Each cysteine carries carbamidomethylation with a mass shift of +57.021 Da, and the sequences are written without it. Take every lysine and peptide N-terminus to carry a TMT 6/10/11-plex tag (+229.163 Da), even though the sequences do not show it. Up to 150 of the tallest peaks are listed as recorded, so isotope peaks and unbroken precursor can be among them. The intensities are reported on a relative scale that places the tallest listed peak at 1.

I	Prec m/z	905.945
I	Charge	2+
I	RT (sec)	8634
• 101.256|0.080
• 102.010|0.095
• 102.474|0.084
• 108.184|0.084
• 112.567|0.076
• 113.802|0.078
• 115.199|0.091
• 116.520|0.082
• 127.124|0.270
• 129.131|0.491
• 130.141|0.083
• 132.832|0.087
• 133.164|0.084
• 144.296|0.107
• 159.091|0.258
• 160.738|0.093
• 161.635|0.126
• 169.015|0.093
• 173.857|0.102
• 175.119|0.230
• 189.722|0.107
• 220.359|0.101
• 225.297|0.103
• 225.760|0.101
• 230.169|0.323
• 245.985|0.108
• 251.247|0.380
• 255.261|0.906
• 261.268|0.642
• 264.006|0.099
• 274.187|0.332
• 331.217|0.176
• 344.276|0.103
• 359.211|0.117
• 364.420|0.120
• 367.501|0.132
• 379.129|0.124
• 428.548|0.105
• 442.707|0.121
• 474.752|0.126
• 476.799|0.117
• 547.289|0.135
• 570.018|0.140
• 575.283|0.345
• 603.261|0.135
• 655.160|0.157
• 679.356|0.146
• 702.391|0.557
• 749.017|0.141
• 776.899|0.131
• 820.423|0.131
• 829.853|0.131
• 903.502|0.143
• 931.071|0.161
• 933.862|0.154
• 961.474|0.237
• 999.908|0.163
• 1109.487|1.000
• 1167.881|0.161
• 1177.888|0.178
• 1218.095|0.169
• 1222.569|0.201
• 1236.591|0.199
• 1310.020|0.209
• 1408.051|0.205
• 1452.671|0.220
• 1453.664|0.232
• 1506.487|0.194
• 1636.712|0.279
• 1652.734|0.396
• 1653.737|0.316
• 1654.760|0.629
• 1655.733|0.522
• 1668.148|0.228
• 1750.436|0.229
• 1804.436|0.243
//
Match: ESEFQSGDLWEVR
Estimated probability: 99%
Modified residues: only the fixed ones
Monoisotopic mass: 1809.8736 Da
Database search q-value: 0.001
Precursor neutral mass: 1809.875 Da
Peak annotations: 127.124 reporter, 129.131 reporter, 130.141 reporter, 159.091 immonium W, 175.119 y1, 230.169 tag ion, 274.187 y2, 331.217 a1, 359.211 b1, 547.289 a3, 575.283 b3, 702.391 y5, 961.474 y8, 1109.487 b8, 1222.569 b9, 1236.591 y10, 1452.671 y12, 1453.664 y12 M+1

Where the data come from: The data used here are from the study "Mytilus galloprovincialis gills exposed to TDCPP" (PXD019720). Sample: Mytilus galloprovincialis. The sample: run type: fraction series; material: gills; mixed conditions: control, solvent control (acetone) and TDCPP 10 µg/L at 7 and 28 days; extract: high pH reversed-phase peptide fraction; fraction: fraction 2. Proteolysis: trypsin. The spectra were recorded on LTQ Orbitrap Elite.